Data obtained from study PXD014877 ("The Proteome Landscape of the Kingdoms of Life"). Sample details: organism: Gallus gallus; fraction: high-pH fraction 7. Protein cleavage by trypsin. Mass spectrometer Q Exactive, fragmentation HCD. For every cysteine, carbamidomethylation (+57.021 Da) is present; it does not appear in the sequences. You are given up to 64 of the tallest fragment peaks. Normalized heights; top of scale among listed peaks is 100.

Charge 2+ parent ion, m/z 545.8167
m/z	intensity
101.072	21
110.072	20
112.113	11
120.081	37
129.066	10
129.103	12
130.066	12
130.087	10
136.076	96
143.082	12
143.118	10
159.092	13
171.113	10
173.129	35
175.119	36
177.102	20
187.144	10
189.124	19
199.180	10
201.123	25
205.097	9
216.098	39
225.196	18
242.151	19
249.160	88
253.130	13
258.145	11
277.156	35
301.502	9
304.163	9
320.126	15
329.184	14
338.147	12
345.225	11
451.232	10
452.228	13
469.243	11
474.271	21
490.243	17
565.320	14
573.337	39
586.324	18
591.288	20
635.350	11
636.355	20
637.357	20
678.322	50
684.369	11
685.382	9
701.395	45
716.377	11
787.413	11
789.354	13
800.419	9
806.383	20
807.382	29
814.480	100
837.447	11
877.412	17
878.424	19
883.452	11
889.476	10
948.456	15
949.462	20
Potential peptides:
#1 YILQVEIGR	0.99
Molecular formula: C50H83N13O14
Error: +0.6 ppm
Explained intensity: 37%
Backbone bonds with an ion: 6 of 8
Stretches of unproven order: Y1-I2, I7-G8
Matched peaks:
  175.119 y1
  345.225 y3
  474.271 y4
  573.337 y5
  701.395 y6
  814.480 y7
  277.156 b2
  684.369 y6-NH3
  249.160 a2
  101.072 imm Q
  136.076 imm Y
Probable second peptide in the scan: TNLSAVVAAQSTWER (3+, m/z 544.95): b2 216.098, y2 304.163, b3 329.184, y3 490.243, b6 586.324, y4 591.288, y5 678.322, y6 806.383, y7 877.412, y8 948.456